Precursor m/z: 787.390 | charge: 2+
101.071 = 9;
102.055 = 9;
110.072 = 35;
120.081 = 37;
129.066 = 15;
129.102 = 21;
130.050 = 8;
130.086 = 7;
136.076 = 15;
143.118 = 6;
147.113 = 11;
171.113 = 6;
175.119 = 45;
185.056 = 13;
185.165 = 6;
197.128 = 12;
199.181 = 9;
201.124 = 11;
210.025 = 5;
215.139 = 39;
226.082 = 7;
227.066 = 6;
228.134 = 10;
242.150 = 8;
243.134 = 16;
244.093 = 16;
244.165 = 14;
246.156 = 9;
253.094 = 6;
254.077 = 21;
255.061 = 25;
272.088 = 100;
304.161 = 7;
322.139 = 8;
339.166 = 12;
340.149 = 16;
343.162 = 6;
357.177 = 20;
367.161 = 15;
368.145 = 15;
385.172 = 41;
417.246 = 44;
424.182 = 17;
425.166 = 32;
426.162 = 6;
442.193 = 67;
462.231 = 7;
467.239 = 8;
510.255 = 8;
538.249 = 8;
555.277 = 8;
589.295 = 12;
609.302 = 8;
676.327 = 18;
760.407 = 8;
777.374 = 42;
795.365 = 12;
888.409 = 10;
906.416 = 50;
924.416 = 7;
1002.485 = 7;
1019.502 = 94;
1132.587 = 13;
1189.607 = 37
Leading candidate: (+42.01)-DNLGIIETSGDIER
Conf.: confident, 99%
Modifications: acetylation on the N-terminus
Chemical formula: C65H108N18O27
Monoisotopic mass: 1572.7631 Da
Protein: Glycerol kinase 2 (GK2, Q14410)
Residues: 334-347
Taxon: Homo sapiens
Measured neutral mass: 1572.765 Da
Order not shown by the fragments: D1-N2, G10-D11
Assigned peaks: {"immonium E": 102.055, "a(1)": 130.050, "internal LG-CO": 143.118, "internal LG": 171.113, "y(1)": 175.119, "internal IE-CO": 215.139, "internal NL": 228.134, "internal IE": 243.134, "a(2)": 244.093, "b(2)-H2O": 254.077, "b(2)-NH3": 255.061, "b(2)": 272.088, "y(2)": 304.161, "a(3)": 357.177, "b(3)-H2O": 367.161, "b(3)-NH3": 368.145, "b(3)": 385.172, "y(3)": 417.246, "b(4)-H2O": 424.182, "b(4)-NH3": 425.166, "b(4)": 442.193, "y(9)++": 510.255, "b(5)-NH3": 538.249, "b(5)": 555.277, "y(5)": 589.295, "y(6)": 676.327, "y(7)": 777.374, "y(8)-H2O": 888.409, "y(8)": 906.416, "y(9)": 1019.502, "y(10)": 1132.587, "y(11)": 1189.607}

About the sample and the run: Species of origin: Homo sapiens. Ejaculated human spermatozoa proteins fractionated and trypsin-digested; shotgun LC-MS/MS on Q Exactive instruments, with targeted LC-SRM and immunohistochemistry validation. Sample conditions: material: ejaculated spermatozoa. Digestion protease: trypsin. These are HCD spectra.